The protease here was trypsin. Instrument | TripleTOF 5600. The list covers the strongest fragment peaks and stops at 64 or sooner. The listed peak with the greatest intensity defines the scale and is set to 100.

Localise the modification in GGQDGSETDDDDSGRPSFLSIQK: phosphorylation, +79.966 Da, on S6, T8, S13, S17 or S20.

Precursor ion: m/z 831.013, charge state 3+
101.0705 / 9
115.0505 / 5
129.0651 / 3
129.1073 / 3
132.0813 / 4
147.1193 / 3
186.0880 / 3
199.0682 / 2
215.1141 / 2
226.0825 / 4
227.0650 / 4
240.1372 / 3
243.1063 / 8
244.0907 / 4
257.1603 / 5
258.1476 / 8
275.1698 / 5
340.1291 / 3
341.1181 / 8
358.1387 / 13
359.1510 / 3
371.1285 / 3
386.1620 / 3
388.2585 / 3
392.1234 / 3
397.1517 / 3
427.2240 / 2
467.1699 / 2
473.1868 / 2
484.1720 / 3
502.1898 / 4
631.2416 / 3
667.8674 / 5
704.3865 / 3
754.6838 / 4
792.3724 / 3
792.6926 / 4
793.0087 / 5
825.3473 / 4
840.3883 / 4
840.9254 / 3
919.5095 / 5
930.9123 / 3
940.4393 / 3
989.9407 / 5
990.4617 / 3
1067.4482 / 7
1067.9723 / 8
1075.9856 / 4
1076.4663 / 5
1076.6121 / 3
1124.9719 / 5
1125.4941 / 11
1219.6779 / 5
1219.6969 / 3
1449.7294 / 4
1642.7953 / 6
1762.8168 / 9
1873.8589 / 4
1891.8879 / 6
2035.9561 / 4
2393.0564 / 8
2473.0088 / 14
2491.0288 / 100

Agreement with b6 at 502.1898, b7 at 631.2416 and y16++ at 930.9123 is found for T8 but not for S6. y12++ at 667.8674, y15++ at 840.3883 and y11 at 1219.6779 will fit T8 but will not fit S13. Localization to T8 is in line with y12++ at 667.8674, y8 at 919.5095 and y11 at 1219.6779; localization to S17 is not. Site: T8. Peptide: GGQDGSET(ph)DDDDSGRPSFLSIQK.

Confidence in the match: firm
Matched peaks: 101.07: imm(Q) | 115.05: b2 | 215.11: a3 | 226.08: b3-NH3 | 243.11: b3 | 257.16: y2-H2O | 258.15: y2-NH3 | 275.17: y2 | 340.13: b4-H2O | 358.14: b4 | 388.26: y3 | 397.15: b5-H2O | 484.17: b6-H2O | 502.19: b6 | 631.24: b7 | 667.87: y12++ | 825.35: precursor-NH3+++ | 840.39: y15++ | 919.51: y8 | 930.91: y16++ | 989.94: y18-H3PO4++ | 1067.45: y19++ | 1075.99: y20-H3PO4++ | 1124.97: y20++ | 1219.68: y11 | 1449.73: y13 | 1762.82: y16-H3PO4 | 1891.89: y17-H3PO4 | 2035.96: y19-H3PO4 | 2491.03: precursor